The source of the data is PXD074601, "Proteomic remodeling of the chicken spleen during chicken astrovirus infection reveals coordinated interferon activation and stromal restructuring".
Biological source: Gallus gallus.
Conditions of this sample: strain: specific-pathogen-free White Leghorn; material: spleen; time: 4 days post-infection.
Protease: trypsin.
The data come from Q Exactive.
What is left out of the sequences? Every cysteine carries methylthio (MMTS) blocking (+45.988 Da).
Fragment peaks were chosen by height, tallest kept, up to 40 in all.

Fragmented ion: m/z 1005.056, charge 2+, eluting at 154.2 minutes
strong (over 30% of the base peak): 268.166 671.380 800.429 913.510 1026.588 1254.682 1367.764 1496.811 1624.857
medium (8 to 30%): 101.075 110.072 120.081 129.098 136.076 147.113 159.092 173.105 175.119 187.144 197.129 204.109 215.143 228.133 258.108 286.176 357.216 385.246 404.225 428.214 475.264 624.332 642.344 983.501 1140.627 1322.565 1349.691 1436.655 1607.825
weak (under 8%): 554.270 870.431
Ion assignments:
- y1 +R, 175.119
- y4 +SAA, 404.225
- y5 +A, 475.264
- y7 +PV, 671.380
- y8 +E, 800.429
- y9 +I, 913.510
- y10 +L, 1026.588
- y11 +N, 1140.627
- y12 +N, 1254.682
- y13 +I, 1367.764
- y14 +E, 1496.811
- y15 +Q, 1624.857
- b2 +IT, 215.143
- b3 +A, 286.176
- b4 +V, 385.246
- b6 +QE, 642.344
- b9 +INN, 983.501
- y15-NH3, 1607.825
- b2-H2O, 197.129
- b3-H2O, 268.166
- b6-H2O, 624.332
- a2, 187.144
- internal-VQ, 228.133
- internal-QE, 258.108
- internal-AVQE, 428.214
Putative peptide: ITAVQEINNLIEPVASAAR (prob. 0.99)
PTMs: none | Calculated mass: 2008.0953 Da | Matched intensity: 78% | Cleavages seen: 14 of 18 | From protein: Talin-1 (TLN1, P54939) | Location: 1702-1720 | Species: Gallus gallus | Neutral mass: 2008.097 Da | Order taken from the database: I1-T2, P13-V14, S16-A18